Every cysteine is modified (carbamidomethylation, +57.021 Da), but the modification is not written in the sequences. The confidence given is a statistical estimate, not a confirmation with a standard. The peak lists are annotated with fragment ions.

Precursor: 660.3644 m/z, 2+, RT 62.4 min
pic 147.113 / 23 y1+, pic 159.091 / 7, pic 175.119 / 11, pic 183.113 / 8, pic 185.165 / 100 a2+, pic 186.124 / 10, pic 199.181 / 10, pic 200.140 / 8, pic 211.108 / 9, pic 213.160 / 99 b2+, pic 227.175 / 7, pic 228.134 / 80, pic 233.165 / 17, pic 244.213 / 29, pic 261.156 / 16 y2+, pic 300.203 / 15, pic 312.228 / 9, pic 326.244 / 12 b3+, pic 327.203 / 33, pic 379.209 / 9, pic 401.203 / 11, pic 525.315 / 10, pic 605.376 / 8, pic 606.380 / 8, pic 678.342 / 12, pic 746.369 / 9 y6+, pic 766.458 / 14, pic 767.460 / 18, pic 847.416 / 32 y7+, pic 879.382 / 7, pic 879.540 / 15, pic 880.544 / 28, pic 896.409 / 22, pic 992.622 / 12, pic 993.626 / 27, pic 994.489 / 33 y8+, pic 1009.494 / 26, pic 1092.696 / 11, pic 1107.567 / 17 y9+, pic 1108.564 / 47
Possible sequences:
#1 VLIFTEENINK: very strong
Chemical formula: C60H98N14O19
Calculated mass: 1318.7133 Da
Matched intensity: 39%
Source protein: Uncharacterized protein (EHI_194850, C4M400)
Protein's organism: Entamoeba histolytica
Neutral mass: 1318.714 Da
Order not fixed by the main ion series: V1-L2, E6-I9
Probably mixed in: LNVLLLQHIQK, 2+, precursor 659.91. Ions: 228.134 is b2+ | 327.203 is b3+ | 525.315 is y4+ | 766.458 is y6+ | 879.540 is y7+ | 992.622 is y8+

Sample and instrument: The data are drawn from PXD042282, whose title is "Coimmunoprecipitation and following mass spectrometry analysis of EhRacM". Species: Entamoeba histolytica HM-1:IMSS. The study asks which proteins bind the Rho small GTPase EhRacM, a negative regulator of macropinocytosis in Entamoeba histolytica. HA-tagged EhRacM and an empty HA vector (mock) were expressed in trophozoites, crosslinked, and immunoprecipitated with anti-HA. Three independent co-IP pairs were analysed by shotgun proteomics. The sample: strain: HM-1:IMSS; material: trophozoites; genotype: HA-EhRacM overexpression; treatment: DSP crosslinking; medium: BIS medium; extract: anti-HA co-immunoprecipitation eluate. The sample was digested using trypsin. Instrument: Orbitrap Fusion Lumos.